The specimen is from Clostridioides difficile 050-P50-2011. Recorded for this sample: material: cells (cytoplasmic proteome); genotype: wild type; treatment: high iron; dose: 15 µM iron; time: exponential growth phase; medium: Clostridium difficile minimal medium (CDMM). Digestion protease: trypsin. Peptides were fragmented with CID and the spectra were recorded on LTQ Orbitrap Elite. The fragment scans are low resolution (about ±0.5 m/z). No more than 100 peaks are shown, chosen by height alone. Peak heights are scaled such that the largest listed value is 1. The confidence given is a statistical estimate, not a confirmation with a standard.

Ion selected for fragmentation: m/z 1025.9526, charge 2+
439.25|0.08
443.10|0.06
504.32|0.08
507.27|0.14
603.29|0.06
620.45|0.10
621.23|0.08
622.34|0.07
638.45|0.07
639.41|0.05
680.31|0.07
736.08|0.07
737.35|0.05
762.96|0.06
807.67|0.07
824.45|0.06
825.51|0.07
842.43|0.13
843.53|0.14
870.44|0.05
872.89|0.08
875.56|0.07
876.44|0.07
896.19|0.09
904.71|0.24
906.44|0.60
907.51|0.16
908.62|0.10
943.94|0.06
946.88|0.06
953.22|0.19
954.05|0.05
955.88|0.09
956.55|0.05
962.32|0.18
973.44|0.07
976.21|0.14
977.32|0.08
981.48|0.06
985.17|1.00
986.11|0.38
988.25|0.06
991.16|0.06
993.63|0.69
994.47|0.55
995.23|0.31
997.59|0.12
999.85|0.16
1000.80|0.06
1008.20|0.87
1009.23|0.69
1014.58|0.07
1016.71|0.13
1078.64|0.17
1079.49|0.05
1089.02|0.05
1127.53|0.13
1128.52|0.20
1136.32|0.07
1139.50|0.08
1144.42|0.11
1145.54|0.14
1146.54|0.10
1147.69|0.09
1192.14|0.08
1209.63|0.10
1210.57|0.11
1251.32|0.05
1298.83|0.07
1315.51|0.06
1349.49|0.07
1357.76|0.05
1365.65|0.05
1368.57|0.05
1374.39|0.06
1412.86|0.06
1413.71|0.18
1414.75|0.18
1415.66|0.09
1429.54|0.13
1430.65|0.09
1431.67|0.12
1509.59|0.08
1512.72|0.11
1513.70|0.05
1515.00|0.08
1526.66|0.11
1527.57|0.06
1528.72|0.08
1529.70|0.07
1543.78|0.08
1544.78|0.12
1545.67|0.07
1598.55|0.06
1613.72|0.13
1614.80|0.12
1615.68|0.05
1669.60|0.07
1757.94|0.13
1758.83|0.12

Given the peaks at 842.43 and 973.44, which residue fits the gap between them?
Gap: 131.01 | Match: methionine (M) | Residue mass: 131.04

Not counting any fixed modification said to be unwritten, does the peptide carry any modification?
Yes, namely oxidation on M19.

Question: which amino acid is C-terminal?
It is lysine (K).

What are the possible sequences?
#1 ENGHTVGFMGDGINDAAAM(ox)K (confidence 0.99)

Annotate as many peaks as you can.
507.27: y5, 622.34: y6, 906.44: y9, 1078.64: y11, 1209.63: y12, 1413.71: y14, 1512.72: y15, 1613.72: y16, 904.71: y18++, 638.45: b6, 842.43: b8, 973.44: b9, 1145.54: b11, 1315.51: b13, 1429.54: b14, 1544.78: b15, 1757.94: b18, 620.45: b6-H2O, 824.45: b8-H2O, 825.51: b8-NH3, 956.55: b9-NH3, 1127.53: b11-H2O, 1128.52: b11-NH3, 1526.66: b15-H2O, 907.51: y9 M+1, 1079.49: y11 M+1, 1146.54: b11 M+1, 1414.75: y14 M+1, 1430.65: b14 M+1, 1513.70: y15 M+1, 1545.67: b15 M+1, 1614.80: y16 M+1, 1758.83: b18 M+1